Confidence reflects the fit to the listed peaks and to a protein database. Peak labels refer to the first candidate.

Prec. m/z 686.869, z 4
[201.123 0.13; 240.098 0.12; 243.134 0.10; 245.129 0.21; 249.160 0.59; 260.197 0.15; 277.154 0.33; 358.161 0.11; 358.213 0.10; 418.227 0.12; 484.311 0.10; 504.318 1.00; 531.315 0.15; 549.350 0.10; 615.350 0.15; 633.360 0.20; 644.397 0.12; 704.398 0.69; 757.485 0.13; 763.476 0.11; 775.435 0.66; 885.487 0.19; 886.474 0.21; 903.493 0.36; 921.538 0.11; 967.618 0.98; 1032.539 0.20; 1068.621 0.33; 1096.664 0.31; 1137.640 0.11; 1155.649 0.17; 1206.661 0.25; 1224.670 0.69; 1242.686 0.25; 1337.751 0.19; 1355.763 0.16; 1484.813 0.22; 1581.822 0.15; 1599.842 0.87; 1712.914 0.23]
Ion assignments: 260.197 is y2 +IK | 504.318 is y4 +PF | 633.360 is y5 +E | 704.398 is y6 +A | 775.435 is y7 +A | 903.493 is y8 +Q | 1032.539 is y9 +E | 549.350 is b5 | 763.476 is b7 +TL | 1068.621 is b10 +TGF | 1155.649 is b11 +S | 1242.686 is b12 +S | 1355.763 is b13 +I | 1484.813 is b14 +E | 1599.842 is b15 +D | 1712.914 is b16 +L | 615.350 is y5-H2O | 885.487 is y8-H2O | 886.474 is y8-NH3 | 1137.640 is b11-H2O | 1224.670 is b12-H2O | 1337.751 is b13-H2O | 1581.822 is b15-H2O | 201.123 is int. SI | 243.134 is int. IE | 245.129 is int. PF | 358.161 is int. IED | 358.213 is int. PFI
Proposed sequence: KIGHITLTGFSSIEDLEQAAEPFIK (confidence 99%)
Modifications: none
Monoisotopic mass: 2743.4432 Da
Explained intensity: 71%
Source protein: Phosphoribosylaminoimidazole carboxylase (SMACR_02914, A0A8S9A0F3)
Location: 392-416
Taxon: Sordaria macrospora
Order not shown by the fragments: K1-I5, T6-L7, T8-F10, P22-F23, I24-K25
Probably mixed in: LYEPILLLGVDK [z=2] - 277.154 is b2 | 418.227 is y4 | 531.315 is y5 | 644.397 is y6 | 757.485 is y7 | 967.618 is y9 | 1096.664 is y10

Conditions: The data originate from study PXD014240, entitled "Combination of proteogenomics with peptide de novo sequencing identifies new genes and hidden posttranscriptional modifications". Material from Sordaria macrospora was analysed. The sample: strain: R19027 (wild type); genotype: wild type; genome: PRJNA391581; material: mycelium; time: 7 days; medium: BMM liquid medium; method: trypsin digestion, pH 8. Proteolysis was carried out with trypsin.